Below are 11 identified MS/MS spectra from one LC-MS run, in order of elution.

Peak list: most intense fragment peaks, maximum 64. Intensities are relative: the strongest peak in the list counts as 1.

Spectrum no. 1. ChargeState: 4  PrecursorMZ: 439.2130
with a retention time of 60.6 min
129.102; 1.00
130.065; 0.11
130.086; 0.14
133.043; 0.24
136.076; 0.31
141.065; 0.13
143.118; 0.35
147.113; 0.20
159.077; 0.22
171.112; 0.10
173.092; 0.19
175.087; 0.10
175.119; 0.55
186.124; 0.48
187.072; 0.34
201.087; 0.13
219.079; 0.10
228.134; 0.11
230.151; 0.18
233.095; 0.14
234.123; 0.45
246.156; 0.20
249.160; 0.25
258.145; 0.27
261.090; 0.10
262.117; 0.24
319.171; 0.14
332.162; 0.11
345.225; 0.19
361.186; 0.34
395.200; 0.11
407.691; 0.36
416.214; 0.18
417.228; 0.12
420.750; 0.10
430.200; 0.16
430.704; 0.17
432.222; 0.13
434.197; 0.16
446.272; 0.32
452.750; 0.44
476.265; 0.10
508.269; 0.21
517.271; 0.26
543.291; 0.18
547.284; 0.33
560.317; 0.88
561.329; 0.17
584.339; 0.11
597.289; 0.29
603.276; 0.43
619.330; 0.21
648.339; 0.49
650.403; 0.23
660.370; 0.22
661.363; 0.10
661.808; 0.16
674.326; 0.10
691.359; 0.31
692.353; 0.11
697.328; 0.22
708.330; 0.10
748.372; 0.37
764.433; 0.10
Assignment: NFVAEC(cam)EAGKPEM(ox)KK, 99%
Modifications: carbamidomethylation on C6 and oxidation on M13 | Explained intensity: 34% | Residues the ladder does not order: N1-F2, G9-K10, P11-K14
Peaks accounted for:
- 129.102: y1-H2O
- 130.086: y1-NH3
- 133.043: Imm-C(cam)
- 147.113: y1
- 234.123: a2
- 262.117: b2
- 361.186: b3
- 417.228: y7^2
- 420.750: y8-CH4SO^2
- 432.222: b4
- 452.750: y8^2
- 508.269: y9-H2O^2
- 517.271: y9^2
- 584.339: y5-CH4SO
- 597.289: y10^2
- 648.339: y5
- 661.808: y11^2
- 697.328: y12^2
Likely co-fragmented peptide: M(ox)AIIDSGR (2+), giving y1 175.119, b2 219.079, y3 319.171, b3 332.162, y4 434.197, y5 547.284, y6 660.370

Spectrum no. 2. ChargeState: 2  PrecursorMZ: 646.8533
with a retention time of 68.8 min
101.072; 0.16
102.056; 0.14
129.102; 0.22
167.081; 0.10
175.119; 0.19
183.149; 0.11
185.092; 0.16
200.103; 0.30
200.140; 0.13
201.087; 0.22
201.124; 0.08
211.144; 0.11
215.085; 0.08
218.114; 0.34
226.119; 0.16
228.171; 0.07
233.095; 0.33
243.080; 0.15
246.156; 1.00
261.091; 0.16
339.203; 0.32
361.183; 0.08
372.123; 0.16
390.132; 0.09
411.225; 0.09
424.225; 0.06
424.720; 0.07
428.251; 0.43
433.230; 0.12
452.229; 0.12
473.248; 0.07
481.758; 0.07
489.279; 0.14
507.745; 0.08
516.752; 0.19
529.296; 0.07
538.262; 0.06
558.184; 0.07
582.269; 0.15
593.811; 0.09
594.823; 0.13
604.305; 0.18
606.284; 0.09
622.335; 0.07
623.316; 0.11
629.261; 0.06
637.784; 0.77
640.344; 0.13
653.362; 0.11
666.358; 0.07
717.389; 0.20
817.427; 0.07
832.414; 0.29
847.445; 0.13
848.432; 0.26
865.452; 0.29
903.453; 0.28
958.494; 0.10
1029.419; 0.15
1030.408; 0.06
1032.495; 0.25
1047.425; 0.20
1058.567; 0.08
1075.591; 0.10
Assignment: QAKPSQPQPLQA, 90%
Modifications: none | Explained intensity: 34% | Residues the ladder does not order: Q1-A2, K3-Q6, P7-Q8, Q11-A12
Peaks accounted for:
- 101.072: a1
- 200.103: b2
- 201.087: y2-NH3
- 218.114: y2
- 339.203: internal QPL
- 411.225: y4-NH3
- 424.225: b8-H2O^2
- 424.720: b8-NH3^2
- 428.251: y4
- 433.230: b8^2
- 473.248: b9-NH3^2
- 481.758: b9^2
- 529.296: b10-H2O^2
- 538.262: internal PSQPQ
- 593.811: b11-NH3^2
- 622.335: b6-H2O
- 623.316: b6-NH3
- 640.344: b6
- 653.362: y6
- 847.445: b8-H2O
- 848.432: b8-NH3
- 865.452: b8
- 1058.567: b10-NH3
- 1075.591: b10
Likely co-fragmented peptide: EMEADLDKDAR (2+), giving y1 175.119, y2 246.156, b2 261.091, y3 361.183, b3 390.132, y4 489.279, y5 604.305, y6 717.389, y7 832.414, y8 903.453, y9 1032.495, b9 1047.425

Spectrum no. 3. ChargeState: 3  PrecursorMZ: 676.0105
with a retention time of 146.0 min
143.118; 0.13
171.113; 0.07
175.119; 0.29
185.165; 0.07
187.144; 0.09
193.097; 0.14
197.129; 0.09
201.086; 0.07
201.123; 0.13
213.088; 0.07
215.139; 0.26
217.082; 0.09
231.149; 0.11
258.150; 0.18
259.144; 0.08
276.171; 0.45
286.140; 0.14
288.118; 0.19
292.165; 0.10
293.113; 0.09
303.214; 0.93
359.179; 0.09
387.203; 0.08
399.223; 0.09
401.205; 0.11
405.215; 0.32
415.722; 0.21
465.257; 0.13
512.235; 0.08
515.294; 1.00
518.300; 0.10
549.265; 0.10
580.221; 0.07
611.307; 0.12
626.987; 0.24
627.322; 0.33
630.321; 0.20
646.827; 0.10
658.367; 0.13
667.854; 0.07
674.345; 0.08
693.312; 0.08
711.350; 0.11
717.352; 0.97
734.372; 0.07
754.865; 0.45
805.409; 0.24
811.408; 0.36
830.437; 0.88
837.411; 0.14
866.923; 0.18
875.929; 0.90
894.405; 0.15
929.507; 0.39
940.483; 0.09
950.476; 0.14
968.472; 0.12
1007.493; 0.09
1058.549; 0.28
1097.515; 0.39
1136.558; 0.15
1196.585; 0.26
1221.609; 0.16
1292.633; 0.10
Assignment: FKEISEAYEVLSDPDKR, 99%
Modifications: none | Explained intensity: 82% | Residues the ladder does not order: P14-D15
Peaks accounted for:
- 175.119: y1
- 201.086: internal EA
- 201.123: internal IS
- 213.088: internal DP
- 217.082: internal SE
- 258.150: y4^2
- 259.144: b2-NH3
- 276.171: b2
- 288.118: internal SEA
- 293.113: internal YE
- 303.214: y2
- 359.179: y6^2
- 387.203: b3-H2O
- 401.205: internal ISEA
- 405.215: b3
- 415.722: y7^2
- 465.257: y8^2
- 515.294: y4
- 518.300: b4
- 549.265: b9^2
- 611.307: y10^2
- 626.987: y16^3
- 627.322: y16^3 M+1
- 630.321: y5
- 646.827: y11^2
- 711.350: y12^2
- 717.352: y6
- 734.372: b6
- 754.865: y13^2
- 805.409: b7
- 811.408: y14^2
- 830.437: y7
- 866.923: y15-H2O^2
- 875.929: y15^2
- 929.507: y8
- 940.483: a8
- 968.472: b8
- 1058.549: y9
- 1097.515: b9
- 1196.585: b10
- 1221.609: y10

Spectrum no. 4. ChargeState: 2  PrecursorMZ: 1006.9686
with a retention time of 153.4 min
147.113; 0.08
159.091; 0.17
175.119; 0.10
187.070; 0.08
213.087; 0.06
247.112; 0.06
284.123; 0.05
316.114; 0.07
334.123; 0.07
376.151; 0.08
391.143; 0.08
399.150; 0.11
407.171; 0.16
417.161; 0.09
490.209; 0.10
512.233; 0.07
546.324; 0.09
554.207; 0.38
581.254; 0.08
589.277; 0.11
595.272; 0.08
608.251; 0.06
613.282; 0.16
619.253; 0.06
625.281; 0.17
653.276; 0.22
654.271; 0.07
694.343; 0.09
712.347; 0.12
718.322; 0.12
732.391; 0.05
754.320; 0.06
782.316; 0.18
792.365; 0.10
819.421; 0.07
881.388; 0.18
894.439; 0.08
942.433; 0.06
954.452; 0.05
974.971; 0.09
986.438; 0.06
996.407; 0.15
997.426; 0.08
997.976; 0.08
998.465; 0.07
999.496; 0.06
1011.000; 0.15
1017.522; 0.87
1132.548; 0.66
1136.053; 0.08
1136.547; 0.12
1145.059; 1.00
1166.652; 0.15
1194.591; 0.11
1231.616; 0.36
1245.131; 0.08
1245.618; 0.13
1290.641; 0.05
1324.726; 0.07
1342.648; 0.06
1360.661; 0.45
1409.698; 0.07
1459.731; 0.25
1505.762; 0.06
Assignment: YGWM(ox)VEVDPTSADQTAVK, 99%
Modifications: oxidation on M4 | Explained intensity: 58% | Residues the ladder does not order: Y1-W3, P9-T10, A12-D13, Q14-V17
Peaks accounted for:
- 147.113: y1
- 159.091: Imm-W
- 187.070: internal AD
- 213.087: internal DP
- 247.112: internal M(ox)V
- 334.123: internal WM(ox)
- 376.151: internal M(ox)VE
- 391.143: internal GWM(ox)
- 407.171: b3
- 490.209: b4-CH4SO
- 546.324: y5
- 554.207: b4
- 589.277: b5-CH4SO
- 625.281: a5
- 653.276: b5
- 718.322: b6-CH4SO
- 732.391: y7
- 754.320: a6
- 782.316: b6
- 819.421: y8
- 881.388: b7
- 974.971: precursor-CH4SO^2
- 996.407: b8
- 1017.522: y10
- 1132.548: y11
- 1231.616: y12
- 1342.648: y13-H2O
- 1360.661: y13
- 1459.731: y14

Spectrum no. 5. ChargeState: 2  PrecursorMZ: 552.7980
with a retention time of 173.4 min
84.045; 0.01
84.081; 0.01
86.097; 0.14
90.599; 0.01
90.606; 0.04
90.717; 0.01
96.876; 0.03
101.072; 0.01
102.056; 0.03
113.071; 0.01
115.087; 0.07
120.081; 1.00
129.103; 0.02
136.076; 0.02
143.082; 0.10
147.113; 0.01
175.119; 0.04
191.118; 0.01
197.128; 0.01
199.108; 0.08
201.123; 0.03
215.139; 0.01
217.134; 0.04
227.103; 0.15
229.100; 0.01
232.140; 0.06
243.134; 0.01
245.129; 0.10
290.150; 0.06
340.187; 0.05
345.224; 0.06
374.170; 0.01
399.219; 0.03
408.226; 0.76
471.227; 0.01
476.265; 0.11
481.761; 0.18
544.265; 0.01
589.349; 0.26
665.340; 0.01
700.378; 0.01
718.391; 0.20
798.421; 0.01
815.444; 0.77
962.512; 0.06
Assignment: AAFPELMLGR, 99%
Modifications: none | Explained intensity: 94% | Residues the ladder does not order: none
Peaks accounted for:
- 84.045: Imm-E-H2O
- 86.097: Imm-L/I
- 102.056: Imm-E
- 115.087: a2
- 120.081: Imm-F
- 143.082: b2
- 175.119: y1
- 199.108: internal PE-CO
- 215.139: internal EL-CO
- 217.134: internal FP-CO
- 227.103: internal PE
- 232.140: y2
- 243.134: internal EL
- 245.129: internal FP
- 290.150: b3
- 340.187: internal PEL
- 345.224: y3
- 374.170: internal FPE
- 399.219: y7-H2O^2
- 408.226: y7^2
- 471.227: internal PELM
- 476.265: y4
- 481.761: y8^2
- 589.349: y5
- 700.378: y6-H2O
- 718.391: y6
- 798.421: y7-NH3
- 815.444: y7
- 962.512: y8

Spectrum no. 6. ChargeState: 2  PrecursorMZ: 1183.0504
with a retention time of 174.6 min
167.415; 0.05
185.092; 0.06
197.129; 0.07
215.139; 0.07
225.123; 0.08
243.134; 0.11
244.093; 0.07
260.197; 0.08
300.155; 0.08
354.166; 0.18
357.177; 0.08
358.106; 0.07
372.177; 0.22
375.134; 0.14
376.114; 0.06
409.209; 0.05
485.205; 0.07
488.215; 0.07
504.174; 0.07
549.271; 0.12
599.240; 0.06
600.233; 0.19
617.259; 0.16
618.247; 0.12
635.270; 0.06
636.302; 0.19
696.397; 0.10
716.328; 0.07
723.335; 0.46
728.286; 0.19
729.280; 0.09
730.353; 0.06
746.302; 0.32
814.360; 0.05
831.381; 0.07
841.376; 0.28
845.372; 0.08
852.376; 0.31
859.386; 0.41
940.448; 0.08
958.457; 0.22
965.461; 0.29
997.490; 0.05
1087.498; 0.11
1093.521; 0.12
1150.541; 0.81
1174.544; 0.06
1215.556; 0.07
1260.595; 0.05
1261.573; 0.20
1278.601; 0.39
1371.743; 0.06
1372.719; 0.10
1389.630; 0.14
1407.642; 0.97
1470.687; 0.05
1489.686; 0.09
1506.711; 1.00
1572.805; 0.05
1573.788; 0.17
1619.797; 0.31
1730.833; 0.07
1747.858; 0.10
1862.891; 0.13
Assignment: ELEMDQIVEQGQLESSC(cam)EIK, 99%
Modifications: carbamidomethylation on C17 | Explained intensity: 86% | Residues the ladder does not order: E1-L2, C17-E18, I19-K20
Peaks accounted for:
- 215.139: a2
- 225.123: b2-H2O
- 243.134: b2
- 244.093: internal DQ
- 260.197: y2
- 354.166: b3-H2O
- 357.177: internal DQI
- 358.106: internal EMD-H2O
- 372.177: b3
- 375.134: internal MDQ
- 376.114: internal EMD
- 485.205: b4-H2O
- 488.215: internal MDQI
- 504.174: internal EMDQ
- 549.271: y4
- 600.233: b5-H2O
- 618.247: b5
- 636.302: y5
- 723.335: y6
- 728.286: b6-H2O
- 729.280: b6-NH3
- 746.302: b6
- 841.376: b7-H2O
- 852.376: y7
- 859.386: b7
- 940.448: b8-H2O
- 958.457: b8
- 965.461: y8
- 1087.498: b9
- 1093.521: y9
- 1150.541: y10
- 1174.544: precursor-NH3^2
- 1215.556: b10
- 1260.595: y11-H2O
- 1261.573: y11-NH3
- 1278.601: y11
- 1389.630: y12-H2O
- 1407.642: y12
- 1489.686: y13-NH3
- 1506.711: y13
- 1619.797: y14
- 1730.833: y15-NH3
- 1747.858: y15
- 1862.891: y16

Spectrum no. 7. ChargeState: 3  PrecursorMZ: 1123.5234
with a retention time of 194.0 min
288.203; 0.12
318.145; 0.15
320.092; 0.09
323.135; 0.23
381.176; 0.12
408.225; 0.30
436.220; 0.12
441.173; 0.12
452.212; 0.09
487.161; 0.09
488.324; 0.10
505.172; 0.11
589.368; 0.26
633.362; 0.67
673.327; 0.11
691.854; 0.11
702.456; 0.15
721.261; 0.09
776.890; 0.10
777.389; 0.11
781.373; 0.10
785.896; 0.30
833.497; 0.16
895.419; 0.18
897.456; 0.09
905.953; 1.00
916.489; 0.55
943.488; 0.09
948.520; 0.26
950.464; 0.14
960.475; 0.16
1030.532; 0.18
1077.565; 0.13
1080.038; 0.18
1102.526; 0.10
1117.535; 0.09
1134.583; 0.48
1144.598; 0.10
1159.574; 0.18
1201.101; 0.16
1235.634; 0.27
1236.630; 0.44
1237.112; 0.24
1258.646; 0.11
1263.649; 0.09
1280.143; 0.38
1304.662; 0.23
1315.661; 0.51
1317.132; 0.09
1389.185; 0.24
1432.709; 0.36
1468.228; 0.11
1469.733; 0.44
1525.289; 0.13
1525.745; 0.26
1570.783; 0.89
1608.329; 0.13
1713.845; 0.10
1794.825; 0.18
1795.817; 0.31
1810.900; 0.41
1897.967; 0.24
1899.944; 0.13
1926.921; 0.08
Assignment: DGM(ox)GGASFASAELSADSLDDRPAVQVGDPFLEK, 90%
Modifications: oxidation on M3 | Explained intensity: 26% | Residues the ladder does not order: D1-M3, E12-L13, S14-D16, S17-D28, P29-K33
Peaks accounted for:
- 320.092: b3
- 441.173: b6-CH4SO
- 487.161: b6-H2O
- 505.172: b6
- 633.362: y5
- 721.261: b8-H2O
- 943.488: y17^2
- 1080.038: y20^2
- 1117.535: precursor-H2O^3
- 1201.101: y22^2
- 1236.630: y23^2
- 1280.143: y24^2
- 1315.661: y25^2
- 1389.185: y26^2
- 1432.709: y27^2
- 1468.228: y28^2

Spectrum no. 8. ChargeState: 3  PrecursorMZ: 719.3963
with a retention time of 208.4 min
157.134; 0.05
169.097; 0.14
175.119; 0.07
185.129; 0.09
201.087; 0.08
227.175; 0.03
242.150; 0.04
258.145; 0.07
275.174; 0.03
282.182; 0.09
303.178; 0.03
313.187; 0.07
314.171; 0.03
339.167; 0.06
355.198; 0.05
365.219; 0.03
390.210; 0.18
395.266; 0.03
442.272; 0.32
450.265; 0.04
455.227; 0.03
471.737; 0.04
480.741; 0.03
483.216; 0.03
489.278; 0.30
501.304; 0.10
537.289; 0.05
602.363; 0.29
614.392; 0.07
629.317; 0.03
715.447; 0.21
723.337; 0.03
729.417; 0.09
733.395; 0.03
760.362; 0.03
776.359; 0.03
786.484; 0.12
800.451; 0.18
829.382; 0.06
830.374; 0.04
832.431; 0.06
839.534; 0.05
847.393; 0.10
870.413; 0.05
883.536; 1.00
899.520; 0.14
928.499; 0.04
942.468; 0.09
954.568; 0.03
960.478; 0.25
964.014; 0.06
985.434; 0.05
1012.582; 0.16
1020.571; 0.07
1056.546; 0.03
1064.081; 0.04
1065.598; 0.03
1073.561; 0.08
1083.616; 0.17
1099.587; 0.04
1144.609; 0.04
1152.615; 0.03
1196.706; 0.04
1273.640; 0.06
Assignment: LAQFGQDSLLAEPALLVSQR, 99%
Modifications: none | Explained intensity: 72% | Residues the ladder does not order: L1-A2, F4-D7
Peaks accounted for:
- 157.134: a2
- 169.097: internal PA
- 175.119: y1
- 185.129: b2
- 201.087: internal AE
- 227.175: internal LL
- 282.182: internal PAL
- 303.178: y2
- 313.187: b3
- 314.171: internal LAE
- 390.210: y3
- 395.266: internal PALL
- 442.272: y8^2
- 489.278: y4
- 602.363: y5
- 715.447: y6
- 760.362: b7
- 786.484: y7
- 829.382: b8-H2O
- 830.374: b8-NH3
- 847.393: b8
- 883.536: y8
- 942.468: b9-H2O
- 960.478: b9
- 1012.582: y9
- 1056.546: b10-NH3
- 1065.598: y10-H2O
- 1073.561: b10
- 1083.616: y10
- 1144.609: b11
- 1196.706: y11
- 1273.640: b12

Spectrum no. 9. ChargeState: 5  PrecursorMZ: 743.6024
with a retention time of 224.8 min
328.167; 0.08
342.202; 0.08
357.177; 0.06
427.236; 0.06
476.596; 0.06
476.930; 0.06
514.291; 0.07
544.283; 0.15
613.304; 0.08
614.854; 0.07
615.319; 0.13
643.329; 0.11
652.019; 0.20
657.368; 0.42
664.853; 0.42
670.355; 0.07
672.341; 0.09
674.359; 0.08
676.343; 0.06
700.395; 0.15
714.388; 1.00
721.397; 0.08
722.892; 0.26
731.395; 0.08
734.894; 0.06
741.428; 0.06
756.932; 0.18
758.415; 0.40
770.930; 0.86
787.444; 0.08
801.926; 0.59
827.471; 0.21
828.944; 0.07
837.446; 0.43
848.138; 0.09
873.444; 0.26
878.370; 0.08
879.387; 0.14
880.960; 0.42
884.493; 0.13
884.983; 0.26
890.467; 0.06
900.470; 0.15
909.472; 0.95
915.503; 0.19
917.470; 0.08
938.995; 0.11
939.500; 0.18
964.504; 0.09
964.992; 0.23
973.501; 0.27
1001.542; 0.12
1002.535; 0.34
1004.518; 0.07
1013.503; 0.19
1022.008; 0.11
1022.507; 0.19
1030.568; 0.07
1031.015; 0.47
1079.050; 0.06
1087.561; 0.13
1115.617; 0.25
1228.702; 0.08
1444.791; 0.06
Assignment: RATGSAITDKPMVVLIDQGSASASEILSGALQENKR, 90%
Modifications: none | Explained intensity: 81% | Residues the ladder does not order: R1-A6, P11-M12, S22-A23, S24-E25, G29-A30, Q32-R36
Peaks accounted for:
- 328.167: internal PMV
- 342.202: internal LID
- 357.177: internal IDQ
- 427.236: internal PMVV
- 476.596: b14^3
- 476.930: b14^3 M+1
- 514.291: b15^3
- 544.283: b6
- 614.854: y11^2
- 615.319: b12^2
- 652.019: b19^3
- 657.368: b7
- 664.853: b13^2
- 674.359: y5
- 714.388: b14^2
- 722.892: y13^2
- 758.415: b8
- 770.930: b15^2
- 787.444: y6
- 801.926: y15^2
- 827.471: b16^2
- 837.446: y16^2
- 873.444: b9
- 880.960: y17^2
- 884.983: b17^2
- 900.470: y18-H2O^2
- 909.472: y18^2
- 915.503: y8
- 964.504: y19-H2O^2
- 964.992: y19-NH3^2
- 973.501: y19^2
- 1001.542: b10
- 1002.535: y9
- 1022.008: y20-H2O^2
- 1022.507: y20-NH3^2
- 1031.015: y20^2
- 1079.050: y21-NH3^2
- 1087.561: y21^2
- 1115.617: y10
- 1228.702: y11

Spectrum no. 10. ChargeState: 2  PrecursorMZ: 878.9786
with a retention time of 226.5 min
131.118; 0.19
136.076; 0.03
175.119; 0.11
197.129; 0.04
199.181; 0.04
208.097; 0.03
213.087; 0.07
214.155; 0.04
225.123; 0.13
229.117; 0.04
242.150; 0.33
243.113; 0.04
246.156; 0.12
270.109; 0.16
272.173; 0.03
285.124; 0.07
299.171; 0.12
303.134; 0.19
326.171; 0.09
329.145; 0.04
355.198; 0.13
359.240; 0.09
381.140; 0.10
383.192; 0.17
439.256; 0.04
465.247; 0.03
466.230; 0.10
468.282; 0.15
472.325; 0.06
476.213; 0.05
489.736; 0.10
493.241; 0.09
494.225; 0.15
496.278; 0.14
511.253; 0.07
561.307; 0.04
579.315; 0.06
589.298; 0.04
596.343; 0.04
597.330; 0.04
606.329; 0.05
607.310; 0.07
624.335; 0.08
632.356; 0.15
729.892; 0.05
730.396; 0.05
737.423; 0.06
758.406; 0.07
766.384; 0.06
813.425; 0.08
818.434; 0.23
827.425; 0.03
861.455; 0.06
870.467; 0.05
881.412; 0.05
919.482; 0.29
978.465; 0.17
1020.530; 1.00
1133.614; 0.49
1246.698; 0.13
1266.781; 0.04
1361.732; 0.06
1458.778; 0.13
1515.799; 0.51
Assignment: LQGPDLITTWC(cam)LLAR, 99%
Modifications: carbamidomethylation on C11 | Explained intensity: 72% | Residues the ladder does not order: L1-Q2
Peaks accounted for:
- 175.119: y1
- 213.087: internal PD
- 214.155: a2
- 225.123: b2-NH3
- 229.117: internal DL
- 242.150: b2
- 246.156: y2
- 270.109: internal GPD
- 299.171: b3
- 326.171: internal PDL
- 359.240: y3
- 383.192: internal GPDL
- 439.256: internal PDLI
- 472.325: y4
- 493.241: b5-H2O
- 494.225: b5-NH3
- 511.253: b5
- 596.343: a6
- 606.329: b6-H2O
- 607.310: b6-NH3
- 624.335: b6
- 632.356: y5
- 729.892: y12^2
- 730.396: y12^2 M+1
- 737.423: b7
- 758.406: y13^2
- 813.425: y14-H2O^2
- 818.434: y6
- 870.467: precursor-NH3^2
- 919.482: y7
- 1020.530: y8
- 1133.614: y9
- 1246.698: y10
- 1361.732: y11
- 1458.778: y12
- 1515.799: y13

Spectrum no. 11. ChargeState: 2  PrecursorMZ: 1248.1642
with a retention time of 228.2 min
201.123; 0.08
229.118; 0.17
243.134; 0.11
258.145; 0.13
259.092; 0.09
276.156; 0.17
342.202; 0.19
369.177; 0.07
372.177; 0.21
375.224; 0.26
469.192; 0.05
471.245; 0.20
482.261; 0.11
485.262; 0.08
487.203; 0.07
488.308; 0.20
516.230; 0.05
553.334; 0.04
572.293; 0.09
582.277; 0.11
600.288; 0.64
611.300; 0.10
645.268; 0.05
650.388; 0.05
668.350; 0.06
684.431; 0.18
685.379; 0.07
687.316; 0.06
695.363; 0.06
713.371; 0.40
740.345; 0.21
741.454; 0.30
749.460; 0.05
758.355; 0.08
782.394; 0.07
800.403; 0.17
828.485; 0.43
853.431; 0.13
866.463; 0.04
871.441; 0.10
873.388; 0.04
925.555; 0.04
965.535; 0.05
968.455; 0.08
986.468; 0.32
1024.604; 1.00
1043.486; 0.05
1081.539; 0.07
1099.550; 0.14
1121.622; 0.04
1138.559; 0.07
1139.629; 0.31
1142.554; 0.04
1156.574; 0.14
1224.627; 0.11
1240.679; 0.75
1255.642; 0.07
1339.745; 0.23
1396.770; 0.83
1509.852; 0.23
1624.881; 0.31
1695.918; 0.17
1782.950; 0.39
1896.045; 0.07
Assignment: DLLEEISADLGVTDPVSGPVLVEK, 99%
Modifications: none | Explained intensity: 88% | Residues the ladder does not order: D1-L2, P15-V16, P19-V20, E23-K24
Peaks accounted for:
- 201.123: a2
- 229.118: b2
- 243.134: internal LE
- 258.145: y2-H2O
- 259.092: internal EE
- 276.156: y2
- 342.202: b3
- 372.177: internal LEE
- 375.224: y3
- 471.245: b4
- 485.262: internal LLEE
- 488.308: y4
- 572.293: a5
- 582.277: b5-H2O
- 600.288: b5
- 684.431: y6
- 685.379: a6
- 695.363: b6-H2O
- 713.371: b6
- 741.454: y7
- 782.394: b7-H2O
- 800.403: b7
- 828.485: y8
- 853.431: b8-H2O
- 871.441: b8
- 968.455: b9-H2O
- 986.468: b9
- 1024.604: y10
- 1081.539: b10-H2O
- 1099.550: b10
- 1121.622: y11-H2O
- 1138.559: b11-H2O
- 1139.629: y11
- 1156.574: b11
- 1240.679: y12
- 1255.642: b12
- 1339.745: y13
- 1396.770: y14
- 1509.852: y15
- 1624.881: y16
- 1695.918: y17
- 1782.950: y18
- 1896.045: y19

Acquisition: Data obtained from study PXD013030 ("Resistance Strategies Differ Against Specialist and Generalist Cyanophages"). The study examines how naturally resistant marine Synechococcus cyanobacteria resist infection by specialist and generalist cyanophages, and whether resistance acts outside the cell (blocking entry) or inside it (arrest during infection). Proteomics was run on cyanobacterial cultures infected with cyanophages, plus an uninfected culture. Sample details: organism: Synechococcus; treatment: cyanophage infection. Proteins were subjected to digestion with trypsin. Data were collected with HCD fragmentation on Q Exactive.